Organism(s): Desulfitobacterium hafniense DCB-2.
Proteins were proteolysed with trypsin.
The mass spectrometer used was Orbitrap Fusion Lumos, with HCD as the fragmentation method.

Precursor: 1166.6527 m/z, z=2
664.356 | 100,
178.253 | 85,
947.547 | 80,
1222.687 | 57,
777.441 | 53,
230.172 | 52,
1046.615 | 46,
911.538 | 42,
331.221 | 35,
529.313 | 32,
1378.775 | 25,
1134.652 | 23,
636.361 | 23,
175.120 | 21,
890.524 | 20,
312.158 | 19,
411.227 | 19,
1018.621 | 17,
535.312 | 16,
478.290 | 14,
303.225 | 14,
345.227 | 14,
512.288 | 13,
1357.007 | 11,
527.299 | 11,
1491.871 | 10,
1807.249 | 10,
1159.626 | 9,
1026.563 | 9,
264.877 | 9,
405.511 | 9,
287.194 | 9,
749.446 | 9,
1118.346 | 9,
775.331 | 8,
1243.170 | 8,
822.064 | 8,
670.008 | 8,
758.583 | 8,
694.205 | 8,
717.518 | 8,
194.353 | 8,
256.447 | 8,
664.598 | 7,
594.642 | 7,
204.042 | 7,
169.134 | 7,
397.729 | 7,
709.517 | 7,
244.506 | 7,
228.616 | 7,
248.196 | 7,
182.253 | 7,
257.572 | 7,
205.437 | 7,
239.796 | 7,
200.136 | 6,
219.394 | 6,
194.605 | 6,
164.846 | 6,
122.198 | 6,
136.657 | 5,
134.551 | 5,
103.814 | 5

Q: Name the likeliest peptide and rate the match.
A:
#1 (tmt)-TFGEIIGVPVDVVM(ox)TPSGLR: near certain

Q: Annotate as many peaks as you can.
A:
- 175.120: y1
- 230.172: tag ion
- 303.225: a1
- 312.158: internal PVD
- 331.221: b1
- 345.227: y3
- 411.227: internal VPVD
- 478.290: b2
- 512.288: y5-NH3
- 529.313: y5
- 535.312: b3
- 636.361: a4
- 664.356: b4
- 749.446: a5
- 777.441: b5
- 890.524: b6
- 911.538: y9-CH4SO
- 947.547: b7
- 1018.621: a8
- 1026.563: y10-CH4SO
- 1046.615: b8
- 1134.652: precursor-CH4SO++
- 1222.687: y12-CH4SO
- 1378.775: y14-CH4SO
- 1491.871: y15-CH4SO

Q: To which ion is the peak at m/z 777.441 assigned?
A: Peak at m/z 777.441, assigned b5: the first 5 residues (TFGEI), charge 1+.

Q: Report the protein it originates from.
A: Flagellar biosynthesis protein FlhF (Dhaf_4133, B8FTQ0), residues 266 to 285.

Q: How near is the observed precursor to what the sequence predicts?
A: The deviation from the calculated m/z of 1166.6428 is +8.5 ppm.